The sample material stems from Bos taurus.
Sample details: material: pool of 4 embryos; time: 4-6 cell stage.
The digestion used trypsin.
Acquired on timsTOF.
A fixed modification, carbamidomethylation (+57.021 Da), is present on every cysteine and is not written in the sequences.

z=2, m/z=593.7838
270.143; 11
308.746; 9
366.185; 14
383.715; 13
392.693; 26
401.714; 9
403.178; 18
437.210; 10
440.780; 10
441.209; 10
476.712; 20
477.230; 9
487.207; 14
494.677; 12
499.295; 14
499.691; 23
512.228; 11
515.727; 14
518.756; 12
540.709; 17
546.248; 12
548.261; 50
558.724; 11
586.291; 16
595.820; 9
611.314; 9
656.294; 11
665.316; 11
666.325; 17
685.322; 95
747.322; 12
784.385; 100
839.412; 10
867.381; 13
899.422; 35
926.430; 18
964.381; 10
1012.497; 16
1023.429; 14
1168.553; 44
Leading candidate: SSLDVHAESNK (very strong)
Molecular formula: C48H79N15O20; Calculated monoisotopic mass: 1185.5626 Da; Matched intensity: 54%; Backbone bonds with an ion: 7 of 10; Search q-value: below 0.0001; Precursor neutral mass: 1185.553 Da; Residues whose order the peaks leave open: E8-S9, N10-K11
Assigned peaks:
784.385 → y(7)
685.322 → y(6)
548.261 → y(5)
899.422 → y(8)
392.693 → y(7)++
926.430 → b(9)
403.178 → b(4)
1012.497 → y(9)
1023.429 → b(10)-NH3
512.228 → b(10)-NH3++
270.143 → b(3)-H2O
441.209 → y(8)-H2O++
437.210 → int VHAE
477.230 → y(4)